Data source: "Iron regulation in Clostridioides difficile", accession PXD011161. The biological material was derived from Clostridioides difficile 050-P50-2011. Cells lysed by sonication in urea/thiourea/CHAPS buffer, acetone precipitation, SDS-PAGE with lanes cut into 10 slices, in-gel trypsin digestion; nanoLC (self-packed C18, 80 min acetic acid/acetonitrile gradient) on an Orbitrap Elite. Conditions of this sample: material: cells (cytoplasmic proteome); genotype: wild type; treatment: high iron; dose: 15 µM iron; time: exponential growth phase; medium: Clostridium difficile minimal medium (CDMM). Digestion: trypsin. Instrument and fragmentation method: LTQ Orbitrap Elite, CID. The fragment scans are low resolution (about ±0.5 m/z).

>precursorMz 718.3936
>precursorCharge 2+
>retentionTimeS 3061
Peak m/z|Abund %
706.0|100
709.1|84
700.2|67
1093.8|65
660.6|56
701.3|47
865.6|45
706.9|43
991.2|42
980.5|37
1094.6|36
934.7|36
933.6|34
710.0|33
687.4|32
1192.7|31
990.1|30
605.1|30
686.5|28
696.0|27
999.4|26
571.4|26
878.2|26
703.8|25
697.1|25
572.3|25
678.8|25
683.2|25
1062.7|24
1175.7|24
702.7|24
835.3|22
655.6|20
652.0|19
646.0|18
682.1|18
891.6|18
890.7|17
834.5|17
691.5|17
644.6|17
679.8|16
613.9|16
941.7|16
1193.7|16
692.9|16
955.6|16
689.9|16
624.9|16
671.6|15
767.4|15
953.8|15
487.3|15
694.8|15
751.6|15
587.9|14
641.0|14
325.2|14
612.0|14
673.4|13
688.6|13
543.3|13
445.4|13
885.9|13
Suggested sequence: DKVLDNYTLLNK - 99%
Mods: none
Precursor error: +0.6 ppm
Share of listed intensity explained: 20%
Backbone bonds with an ion: 7 of 11
Residues the ladder does not order: D1-K2, N6-T8, N11-K12
Marked peaks: 1093.8: y9, 865.6: y7, 980.5: y8, 1094.6: y9 iso1, 1192.7: y10, 571.4: b5, 1062.7: b9, 1175.7: b10, 1193.7: y10 iso1, 487.3: y4, 325.2: b3-H2O, 543.3: a5